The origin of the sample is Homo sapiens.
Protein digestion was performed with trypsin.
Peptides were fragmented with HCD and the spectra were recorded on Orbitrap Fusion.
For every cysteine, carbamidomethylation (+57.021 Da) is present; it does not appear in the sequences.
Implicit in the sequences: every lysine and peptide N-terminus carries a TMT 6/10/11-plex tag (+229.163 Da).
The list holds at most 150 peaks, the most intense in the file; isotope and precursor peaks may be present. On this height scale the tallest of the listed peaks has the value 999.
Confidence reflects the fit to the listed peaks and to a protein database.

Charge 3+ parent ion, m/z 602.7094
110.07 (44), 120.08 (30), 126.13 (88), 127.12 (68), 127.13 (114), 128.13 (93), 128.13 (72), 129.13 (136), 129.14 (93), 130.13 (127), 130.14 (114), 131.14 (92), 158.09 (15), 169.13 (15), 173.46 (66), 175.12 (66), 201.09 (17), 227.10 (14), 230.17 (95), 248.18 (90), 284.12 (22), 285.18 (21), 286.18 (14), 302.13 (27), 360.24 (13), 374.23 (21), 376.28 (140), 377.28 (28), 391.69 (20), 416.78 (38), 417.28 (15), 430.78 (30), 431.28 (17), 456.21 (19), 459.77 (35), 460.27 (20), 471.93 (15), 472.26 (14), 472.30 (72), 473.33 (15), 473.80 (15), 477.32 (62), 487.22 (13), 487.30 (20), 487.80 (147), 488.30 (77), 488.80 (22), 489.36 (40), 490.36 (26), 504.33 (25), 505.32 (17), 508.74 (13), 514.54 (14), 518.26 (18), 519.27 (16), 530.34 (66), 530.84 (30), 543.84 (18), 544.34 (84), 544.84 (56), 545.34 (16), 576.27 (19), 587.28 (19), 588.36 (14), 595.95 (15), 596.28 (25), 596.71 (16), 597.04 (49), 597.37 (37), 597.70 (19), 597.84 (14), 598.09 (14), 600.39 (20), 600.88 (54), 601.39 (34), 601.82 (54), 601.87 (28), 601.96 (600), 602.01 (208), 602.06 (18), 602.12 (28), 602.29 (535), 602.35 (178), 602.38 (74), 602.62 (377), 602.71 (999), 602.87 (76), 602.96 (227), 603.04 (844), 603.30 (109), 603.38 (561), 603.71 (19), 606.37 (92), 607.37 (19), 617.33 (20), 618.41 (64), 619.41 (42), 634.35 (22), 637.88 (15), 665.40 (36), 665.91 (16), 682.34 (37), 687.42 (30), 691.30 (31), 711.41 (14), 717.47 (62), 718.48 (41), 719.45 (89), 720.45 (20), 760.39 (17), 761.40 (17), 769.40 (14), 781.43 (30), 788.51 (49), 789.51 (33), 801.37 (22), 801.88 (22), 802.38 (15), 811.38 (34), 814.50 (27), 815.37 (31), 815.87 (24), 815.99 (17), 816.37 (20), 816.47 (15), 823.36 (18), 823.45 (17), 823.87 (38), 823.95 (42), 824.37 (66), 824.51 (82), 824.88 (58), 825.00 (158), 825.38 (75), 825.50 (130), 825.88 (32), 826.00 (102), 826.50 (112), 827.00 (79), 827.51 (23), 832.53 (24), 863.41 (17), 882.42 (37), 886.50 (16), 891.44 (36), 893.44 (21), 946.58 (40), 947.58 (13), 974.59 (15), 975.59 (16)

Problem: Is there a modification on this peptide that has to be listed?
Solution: Nope.

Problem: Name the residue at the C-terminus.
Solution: K (lysine).

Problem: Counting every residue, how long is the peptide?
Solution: 9 residues long.

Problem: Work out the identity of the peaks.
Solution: y1 at 376.28; y2 at 477.32; y3 at 606.37; y4 at 719.45; y5 at 832.53; y6 at 946.58; b2^2 at 374.23; b3^2 at 430.78; b4 at 974.59; b4^2 at 487.80; b5^2 at 544.34; b6^2 at 600.88; b7^2 at 665.40; prec-18^3 at 596.71; prec-17^3 at 597.04; prec^3 at 602.71; intact tag at 230.17; tag reporter at 126.13; tag reporter at 127.12; tag reporter at 127.13; tag reporter at 128.13; tag reporter at 128.13; tag reporter at 129.13; tag reporter at 129.14; tag reporter at 130.13; tag reporter at 130.14; tag reporter at 131.14; y1 iso1 at 377.28; b3^2 iso1 at 431.28; b4^2 iso1 at 488.30; b4^2 iso2 at 488.80; b5^2 iso1 at 544.84; b5^2 iso2 at 545.34; prec-17^3 iso1 at 597.37; prec-17^3 iso2 at 597.70; b6^2 iso1 at 601.39; prec^3 iso1 at 603.04; prec^3 iso2 at 603.38; prec^3 iso3 at 603.71; y3 iso1 at 607.37; b7^2 iso1 at 665.91; y4 iso1 at 720.45; y6 iso1 at 947.58; b4 iso1 at 975.59

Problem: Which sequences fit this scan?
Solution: {"KCINIIETK": "almost certain, 99%"}

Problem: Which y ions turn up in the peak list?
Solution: y1, y2, y3, y4, y5 and y6.

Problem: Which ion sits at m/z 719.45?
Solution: What appears at m/z 719.45 is y4, namely the last 4 residues (IETK), charge 1+.

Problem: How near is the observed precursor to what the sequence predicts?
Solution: Expected m/z 602.7091; deviation +0.6 ppm.

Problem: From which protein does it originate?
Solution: Oligophrenin-1 (OPHN1, O60890), residues 392 to 400.